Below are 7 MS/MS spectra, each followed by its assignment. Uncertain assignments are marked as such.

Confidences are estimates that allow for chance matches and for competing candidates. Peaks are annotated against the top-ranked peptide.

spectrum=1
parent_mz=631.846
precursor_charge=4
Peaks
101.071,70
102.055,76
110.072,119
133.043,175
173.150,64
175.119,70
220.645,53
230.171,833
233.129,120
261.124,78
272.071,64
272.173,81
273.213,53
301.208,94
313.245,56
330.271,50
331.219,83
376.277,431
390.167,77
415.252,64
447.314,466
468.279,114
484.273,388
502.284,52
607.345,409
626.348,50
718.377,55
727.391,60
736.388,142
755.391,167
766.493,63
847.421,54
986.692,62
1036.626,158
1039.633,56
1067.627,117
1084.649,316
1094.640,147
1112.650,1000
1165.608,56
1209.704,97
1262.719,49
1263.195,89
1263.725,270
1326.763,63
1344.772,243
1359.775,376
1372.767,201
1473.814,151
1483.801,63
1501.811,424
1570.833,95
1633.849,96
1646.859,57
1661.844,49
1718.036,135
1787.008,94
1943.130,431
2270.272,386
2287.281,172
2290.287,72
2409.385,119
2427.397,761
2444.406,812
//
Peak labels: 376.277 (y1 +K(+229.16)), 331.219 (b1 +(+229.16)-T), 468.279 (b2 +H), 626.348 (b4 +TG), 755.391 (b5 +E), 1112.650 (b6 +K(+229.16)), 1209.704 (b7 +P), 1372.767 (b8 +Y), 1094.640 (b6-H2O), 727.391 (a5), 1084.649 (a6), 1344.772 (a8), 102.055 (imm. E), 110.072 (imm. H), 133.043 (imm. C(cam)), 230.171 (intact tag)
Possible identities:
  (+229.16)-THTGEK(+229.16)PYRC(+57.02)ELC(+57.02)GK(+229.16) with an M+1 precursor	high
Cleavages seen: 8 of 14
From protein: Zinc finger protein 672 (ZNF672, Q499Z4)

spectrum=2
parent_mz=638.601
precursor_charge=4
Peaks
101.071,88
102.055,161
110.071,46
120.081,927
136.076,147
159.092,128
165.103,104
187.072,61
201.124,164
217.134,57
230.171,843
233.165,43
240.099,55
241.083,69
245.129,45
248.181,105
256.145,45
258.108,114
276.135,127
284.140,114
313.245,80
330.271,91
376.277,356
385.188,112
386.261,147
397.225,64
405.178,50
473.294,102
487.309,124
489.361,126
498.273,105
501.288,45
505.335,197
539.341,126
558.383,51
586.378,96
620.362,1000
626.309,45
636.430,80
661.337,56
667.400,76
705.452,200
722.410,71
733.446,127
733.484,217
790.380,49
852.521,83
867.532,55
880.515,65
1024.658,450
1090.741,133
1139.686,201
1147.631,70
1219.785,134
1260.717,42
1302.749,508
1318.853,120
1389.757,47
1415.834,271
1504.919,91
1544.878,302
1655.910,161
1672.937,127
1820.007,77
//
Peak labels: 376.277 (y1 +K(+229.16)), 489.361 (y2 +I), 636.430 (y3 +F), 733.484 (y4 +P), 1090.741 (y5 +K(+229.16)), 1219.785 (y6 +E), 1318.853 (y7 +V), 1504.919 (y9 +GE), 385.188 (b3 +TPW), 498.273 (b4 +L), 661.337 (b5 +Y), 790.380 (b6 +E), 397.225 (int. PWL), 586.378 (int. VEK(+229.16)), 101.071 (imm. Q), 102.055 (imm. E), 120.081 (imm. F), 136.076 (imm. Y), 159.092 (imm. W), 230.171 (intact tag)
Possible identities:
  TPWLYEQEGEVEK(+229.16)PFIK(+229.16)	very high
Cleavages seen: 12 of 16
From protein: Pericentriolar material 1 protein (PCM1, Q15154)

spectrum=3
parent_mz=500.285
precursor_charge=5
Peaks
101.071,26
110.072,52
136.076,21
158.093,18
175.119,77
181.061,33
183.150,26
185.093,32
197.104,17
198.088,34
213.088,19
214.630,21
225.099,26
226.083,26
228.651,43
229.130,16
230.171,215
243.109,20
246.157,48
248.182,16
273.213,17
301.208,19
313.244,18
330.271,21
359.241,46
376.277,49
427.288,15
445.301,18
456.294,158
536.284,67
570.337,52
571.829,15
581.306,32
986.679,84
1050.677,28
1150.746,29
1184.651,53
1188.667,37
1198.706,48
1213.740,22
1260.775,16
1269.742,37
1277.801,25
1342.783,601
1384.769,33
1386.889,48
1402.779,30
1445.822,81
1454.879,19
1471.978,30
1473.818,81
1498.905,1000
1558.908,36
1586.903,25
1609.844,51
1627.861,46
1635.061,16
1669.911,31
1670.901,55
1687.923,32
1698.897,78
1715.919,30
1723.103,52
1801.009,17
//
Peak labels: 175.119 (y1 +R), 246.157 (y2 +A), 359.241 (y3 +L), 456.294 (y4 +P), 228.651 (y4²⁺), 570.337 (y5 +N), 243.109 (b2 +QN), 1715.919 (b14), 158.093 (y1-NH3), 229.130 (y2-NH3), 225.099 (b2-H2O), 226.083 (b2-NH3), 1627.861 (b13-NH3), 1698.897 (b14-NH3), 101.071 (a1), 1687.923 (a14), 110.072 (imm. H), 230.171 (intact tag)
Possible identities:
  QNPGVK(+229.16)NEHRPASALVNPLAR	high
Cleavages seen: 7 of 20
From protein: Protein transport protein Sec16A (SEC16A, O15027)

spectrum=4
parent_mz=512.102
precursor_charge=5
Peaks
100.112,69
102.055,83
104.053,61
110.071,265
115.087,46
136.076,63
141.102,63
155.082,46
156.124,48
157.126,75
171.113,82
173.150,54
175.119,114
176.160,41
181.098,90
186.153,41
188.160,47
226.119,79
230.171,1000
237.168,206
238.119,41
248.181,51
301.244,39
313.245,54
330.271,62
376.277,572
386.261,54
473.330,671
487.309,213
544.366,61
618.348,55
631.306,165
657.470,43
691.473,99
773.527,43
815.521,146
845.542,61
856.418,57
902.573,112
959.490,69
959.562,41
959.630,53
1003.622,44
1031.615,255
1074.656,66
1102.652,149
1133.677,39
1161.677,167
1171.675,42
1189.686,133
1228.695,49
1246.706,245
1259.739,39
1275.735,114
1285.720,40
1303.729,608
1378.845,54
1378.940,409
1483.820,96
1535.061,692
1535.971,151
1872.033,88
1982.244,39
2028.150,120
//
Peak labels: 376.277 (y1 +K(+229.16)), 815.521 (y6), 487.309 (b2 +K(+229.16)E), 618.348 (b3 +M), 1161.677 (b6 +EK(+229.16)G), 330.271 (a1), 1133.677 (a6), 102.055 (imm. E), 104.053 (imm. M), 110.071 (imm. H), 230.171 (intact tag)
Possible identities:
  K(+229.16)EMEK(+229.16)GLGATTHPTAAVK(+229.16)	low
  (+229.16)-KEMEK(+229.16)GLGATTHPTAAVK(+229.16)	very low

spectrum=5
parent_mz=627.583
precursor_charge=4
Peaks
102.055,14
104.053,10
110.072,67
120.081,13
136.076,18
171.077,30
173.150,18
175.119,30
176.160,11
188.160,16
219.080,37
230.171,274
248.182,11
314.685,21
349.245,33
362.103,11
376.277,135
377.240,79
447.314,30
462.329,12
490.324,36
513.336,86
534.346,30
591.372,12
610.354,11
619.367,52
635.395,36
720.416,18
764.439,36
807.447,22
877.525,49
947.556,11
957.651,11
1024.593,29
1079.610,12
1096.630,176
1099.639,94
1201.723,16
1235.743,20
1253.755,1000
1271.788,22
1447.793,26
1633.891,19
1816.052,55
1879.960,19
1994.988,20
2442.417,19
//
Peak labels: 376.277 (y1 +K(+229.16)), 513.336 (y2 +H), 314.685 (y3²⁺ +D), 362.103 (b3 +DMD), 1447.793 (b8), 1633.891 (b10 +VS), 1879.960 (b12 +MD), 1994.988 (b13 +D), 610.354 (y3-H2O), 219.080 (a2), 102.055 (imm. E), 104.053 (imm. M), 110.072 (imm. H), 230.171 (intact tag)
Possible identities:
  DMDELK(+229.16)K(+229.16)EVSMDDHK(+229.16)	high
Cleavages seen: 6 of 14
From protein: Sodium/potassium-transporting ATPase subunit alpha-1 (ATP1A1, P05023)

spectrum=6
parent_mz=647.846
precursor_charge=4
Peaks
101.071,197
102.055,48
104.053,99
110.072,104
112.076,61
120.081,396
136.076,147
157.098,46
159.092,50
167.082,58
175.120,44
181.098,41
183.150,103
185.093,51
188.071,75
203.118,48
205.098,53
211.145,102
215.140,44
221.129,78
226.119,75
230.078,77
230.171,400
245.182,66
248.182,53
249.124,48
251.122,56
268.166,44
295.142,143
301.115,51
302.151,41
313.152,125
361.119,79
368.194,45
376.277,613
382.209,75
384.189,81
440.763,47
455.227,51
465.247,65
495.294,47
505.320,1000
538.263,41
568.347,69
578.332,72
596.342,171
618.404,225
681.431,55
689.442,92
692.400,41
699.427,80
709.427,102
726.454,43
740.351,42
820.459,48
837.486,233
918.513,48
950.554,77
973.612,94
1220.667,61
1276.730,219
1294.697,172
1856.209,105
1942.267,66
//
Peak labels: 376.277 (y1 +K(+229.16)), 505.320 (y2 +E), 618.404 (y3 +I), 689.442 (y4 +A), 918.513 (y6 +ND), 211.145 (b2 +LP), 495.294 (b5 +IGN), 596.342 (b6 +T), 709.427 (b7 +I), 837.486 (b8 +Q), 1220.667 (b12), 578.332 (b6-H2O), 692.400 (b7-NH3), 820.459 (b8-NH3), 183.150 (a2), 568.347 (a6), 681.431 (a7), 157.098 (int. PS-CO), 167.082 (int. PS-H2O), 185.093 (int. PS), 215.140 (int. TI), 221.129 (int. TF-CO), 226.119 (int. QP), 230.078 (int. ND), 249.124 (int. TF), 268.166 (int. PIG), 295.142 (int. QPS-H2O), 301.115 (int. NDA), 313.152 (int. QPS), 361.119 (int. MND), 382.209 (int. PIGN), 384.189 (int. PSQA), 455.227 (int. PSQAA), 101.071 (imm. Q), 102.055 (imm. E), 104.053 (imm. M), 120.081 (imm. F), 230.171 (intact tag)
Possible identities:
  LPIGNTIQPSQAATFMNDAIEK(+229.16)	very high
Cleavages seen: 11 of 21
From protein: U4/U6 small nuclear ribonucleoprotein Prp3 (PRPF3, O43395)

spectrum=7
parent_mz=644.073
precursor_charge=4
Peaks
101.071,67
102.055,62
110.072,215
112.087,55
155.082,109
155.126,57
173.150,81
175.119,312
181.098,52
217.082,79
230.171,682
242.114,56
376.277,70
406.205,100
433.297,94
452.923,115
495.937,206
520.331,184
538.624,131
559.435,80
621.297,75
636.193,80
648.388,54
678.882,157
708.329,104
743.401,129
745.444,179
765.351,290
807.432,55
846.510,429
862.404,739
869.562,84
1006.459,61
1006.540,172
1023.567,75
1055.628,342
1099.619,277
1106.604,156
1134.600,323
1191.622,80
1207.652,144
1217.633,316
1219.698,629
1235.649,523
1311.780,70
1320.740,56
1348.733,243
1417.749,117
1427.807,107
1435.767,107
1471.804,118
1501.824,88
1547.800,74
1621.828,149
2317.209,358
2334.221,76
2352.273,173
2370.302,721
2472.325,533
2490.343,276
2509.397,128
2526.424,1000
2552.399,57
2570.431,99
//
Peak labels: 175.119 (y1 +R), 406.205 (y4 +SGS), 621.297 (y6 +SQ), 708.329 (y7 +S), 765.351 (y8 +G), 862.404 (y9 +P), 1006.459 (y11 +GS), 846.510 (b4), 1006.540 (b5 +C(+57.02)), 1134.600 (b6 +Q), 1235.649 (b7 +T), 1348.733 (b8 +L), 1435.767 (b9 +S), 1621.828 (b11 +EG), 1217.633 (b7-H2O), 1417.749 (b9-H2O), 1106.604 (a6), 1207.652 (a7), 1320.740 (a8), 242.114 (int. GSP), 101.071 (imm. Q), 102.055 (imm. E), 112.087 (imm. R-NH3), 230.171 (intact tag)
Possible identities:
  (+229.16)-SK(+229.16)GDC(+57.02)QTLSEGSPGSSQSGSR with an M+3 precursor	very high
Cleavages seen: 14 of 20
From protein: E3 ubiquitin-protein ligase TRIM37 (TRIM37, O94972)

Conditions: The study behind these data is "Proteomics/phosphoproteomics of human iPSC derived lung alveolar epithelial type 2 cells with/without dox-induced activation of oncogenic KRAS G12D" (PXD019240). The biological material was derived from Homo sapiens. The peptides come from proteins digested with trypsin. Tandem mass spectra were obtained on Q Exactive HF-X. Processing: isotope clusters collapsed and converted to charge 1; other peaks left as measured.